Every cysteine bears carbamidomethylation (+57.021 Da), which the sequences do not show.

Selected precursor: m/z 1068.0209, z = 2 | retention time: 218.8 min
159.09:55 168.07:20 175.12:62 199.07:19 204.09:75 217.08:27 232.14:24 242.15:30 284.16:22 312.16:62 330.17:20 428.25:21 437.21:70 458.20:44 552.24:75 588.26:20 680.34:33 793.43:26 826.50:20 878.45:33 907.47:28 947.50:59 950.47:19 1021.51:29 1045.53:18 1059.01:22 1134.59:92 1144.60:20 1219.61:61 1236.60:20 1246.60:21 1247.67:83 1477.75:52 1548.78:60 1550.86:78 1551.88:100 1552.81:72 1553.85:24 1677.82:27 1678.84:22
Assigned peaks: 175.12 -> y1 +R | 437.21 -> y3 +FD | 552.24 -> y4 +D | 680.34 -> y5 +K | 793.43 -> y6 +L | 907.47 -> y7 +N | 1021.51 -> y8 +N | 1134.59 -> y9 +L | 1247.67 -> y10 +I | 1477.75 -> y12 +N[Deamidated]D | 1548.78 -> y13 +A | 1677.82 -> y14 +E | 217.08 -> b2 +DT | 330.17 -> b3 +L | 199.07 -> b2-H2O | 312.16 -> b3-H2O | 1059.01 -> p-H2O^2+ | 242.15 -> LQ internal
ID: DTLQEAN[Deamidated]DILNNLKDFDR
Assignment confidence: 0.99
PTMs: deamidation on N7 | Chemical formula: C90H143N25O35 | Bonds covered: 14 of 17 | Source protein: Laminin subunit gamma-1 (LAMC1, P11047) | Location: 1358-1375 | Protein's organism: Homo sapiens | Precursor neutral mass: 2134.027 Da | Residues whose order the peaks leave open: D1-T2, N7-D8, F16-D17

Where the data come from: Source species: Homo sapiens. Recorded for this sample: material: colon mucosa biopsy; clinical group: rheumatoid arthritis, gastrointestinal healthy; method: label-free LC-MS/MS, Q Exactive Plus, positive DDA. Protein cleavage by trypsin. The spectra were recorded with HCD fragmentation.